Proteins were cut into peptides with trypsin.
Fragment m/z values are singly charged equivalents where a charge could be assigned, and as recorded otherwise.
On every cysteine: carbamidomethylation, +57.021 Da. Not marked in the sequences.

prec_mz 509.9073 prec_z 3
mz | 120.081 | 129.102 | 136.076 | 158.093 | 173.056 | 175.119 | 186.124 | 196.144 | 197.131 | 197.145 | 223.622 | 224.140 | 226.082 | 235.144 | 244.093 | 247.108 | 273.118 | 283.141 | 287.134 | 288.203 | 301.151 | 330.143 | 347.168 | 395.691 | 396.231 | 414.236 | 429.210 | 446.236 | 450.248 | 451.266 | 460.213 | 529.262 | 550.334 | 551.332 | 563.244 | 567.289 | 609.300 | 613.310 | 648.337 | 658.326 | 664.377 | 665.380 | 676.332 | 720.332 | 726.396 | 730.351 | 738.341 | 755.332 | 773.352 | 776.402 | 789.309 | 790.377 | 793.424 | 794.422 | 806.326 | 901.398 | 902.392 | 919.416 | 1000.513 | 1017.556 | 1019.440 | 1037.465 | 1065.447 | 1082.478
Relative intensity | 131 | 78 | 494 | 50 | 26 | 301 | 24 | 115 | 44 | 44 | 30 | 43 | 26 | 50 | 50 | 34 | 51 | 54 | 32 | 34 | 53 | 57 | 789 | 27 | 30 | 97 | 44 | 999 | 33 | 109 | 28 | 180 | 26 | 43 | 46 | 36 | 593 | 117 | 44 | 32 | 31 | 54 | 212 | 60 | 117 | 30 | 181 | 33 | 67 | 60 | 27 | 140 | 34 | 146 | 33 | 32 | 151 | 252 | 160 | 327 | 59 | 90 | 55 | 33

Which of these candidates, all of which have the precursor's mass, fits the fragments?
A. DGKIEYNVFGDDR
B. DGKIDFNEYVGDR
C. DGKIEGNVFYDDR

B = DGKIDFNEYVGDR. Matched b and y ions stand at 4 for A, 16 for B and 4 for C.

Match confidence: confident
Explained peaks: 446.236 (y(4)), 347.168 (y(3)), 609.300 (y(5)), 136.076 (immonium Y), 175.119 (y(1)), 919.416 (b(8)), 676.332 (b(6)), 738.341 (y(6)), 529.262 (b(5)), 902.392 (b(8)-NH3), 790.377 (b(7)), 120.081 (immonium F), 414.236 (b(4)), 773.352 (b(7)-NH3), 720.332 (y(6)-H2O), 330.143 (y(3)-NH3), 1065.447 (b(9)-NH3), 283.141 (b(3)-H2O), 301.151 (b(3)), 273.118 (y(2)-NH3), 158.093 (y(1)-NH3), 244.093 (NE internal), 429.210 (y(4)-NH3), 648.337 (a(6)), 1082.478 (b(9)), 658.326 (b(6)-H2O), 901.398 (b(8)-H2O), 223.622 (y(4)^2), 460.213 (b(8)^2), 395.691 (b(7)^2), 173.056 (b(2)), 226.082 (NE-H2O internal), 186.124 (GK internal)